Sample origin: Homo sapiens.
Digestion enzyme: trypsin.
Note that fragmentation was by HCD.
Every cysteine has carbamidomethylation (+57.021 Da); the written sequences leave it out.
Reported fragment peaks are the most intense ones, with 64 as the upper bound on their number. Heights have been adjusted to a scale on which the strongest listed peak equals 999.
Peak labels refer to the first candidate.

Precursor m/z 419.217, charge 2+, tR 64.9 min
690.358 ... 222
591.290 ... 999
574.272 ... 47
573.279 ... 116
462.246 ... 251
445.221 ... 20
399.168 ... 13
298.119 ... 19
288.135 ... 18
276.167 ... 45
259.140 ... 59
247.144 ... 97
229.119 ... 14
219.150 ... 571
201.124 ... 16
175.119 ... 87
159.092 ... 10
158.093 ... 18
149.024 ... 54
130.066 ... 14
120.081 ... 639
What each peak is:
* 175.119 = y_1+
* 276.167 = y_2+
* 462.246 = y_3+
* 591.290 = y_4+
* 690.358 = y_5+
* 247.144 = b_2+
* 158.093 = y_1-NH3+
* 259.140 = y_2-NH3+
* 445.221 = y_3-NH3+
* 573.279 = y_4-H2O+
* 219.150 = a_2+
* 201.124 = VE-CO internal
* 229.119 = VE internal
* 288.135 = WT internal
* 120.081 = immonium F
* 159.092 = immonium W
Proposed peptides:
1) FVEWTR, very high
Formula: C40H56N10O10; Monoisotopic mass: 836.4181 Da; Explained intensity: 96%; From protein: Serpin B6 (SERPINB6, P35237); Residues: 253-258; Organism: Homo sapiens; Precursor neutral mass: 836.419 Da; Order not fixed by the main ion series: none